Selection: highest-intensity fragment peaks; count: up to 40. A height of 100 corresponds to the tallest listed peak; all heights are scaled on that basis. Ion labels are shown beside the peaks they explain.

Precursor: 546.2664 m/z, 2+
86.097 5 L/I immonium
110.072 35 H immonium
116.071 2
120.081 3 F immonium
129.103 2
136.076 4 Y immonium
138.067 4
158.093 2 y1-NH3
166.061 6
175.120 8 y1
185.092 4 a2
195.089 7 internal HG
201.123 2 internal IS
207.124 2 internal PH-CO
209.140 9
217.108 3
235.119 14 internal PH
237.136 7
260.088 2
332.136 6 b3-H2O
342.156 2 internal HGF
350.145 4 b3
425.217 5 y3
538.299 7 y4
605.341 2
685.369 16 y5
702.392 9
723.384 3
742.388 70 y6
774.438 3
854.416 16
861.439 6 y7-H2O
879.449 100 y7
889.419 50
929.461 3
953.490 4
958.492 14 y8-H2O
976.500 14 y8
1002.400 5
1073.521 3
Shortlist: {"DPHGFISYR": "99%"}
Mods: none
Formula: C50H70N14O14
Calculated monoisotopic mass: 1090.5196 Da
Intensity explained: 71%
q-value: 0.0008
From protein: Mitochondrial import inner membrane translocase subunit TIM50 (TIMM50, Q3ZCQ8)
Organism: Homo sapiens
Precursor neutral mass: 1090.518 Da

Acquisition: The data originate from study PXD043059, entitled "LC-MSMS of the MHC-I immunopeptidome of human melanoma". The sample is from Homo sapiens. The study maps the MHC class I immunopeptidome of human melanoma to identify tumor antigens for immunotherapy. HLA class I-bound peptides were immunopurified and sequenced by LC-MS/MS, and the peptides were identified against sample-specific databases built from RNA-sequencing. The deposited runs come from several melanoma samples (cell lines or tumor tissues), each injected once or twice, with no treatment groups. Sample details: extract: MHC class I immunoprecipitated peptides. The workflow contained no protease digestion step. Mass spectrometer: orbitrap.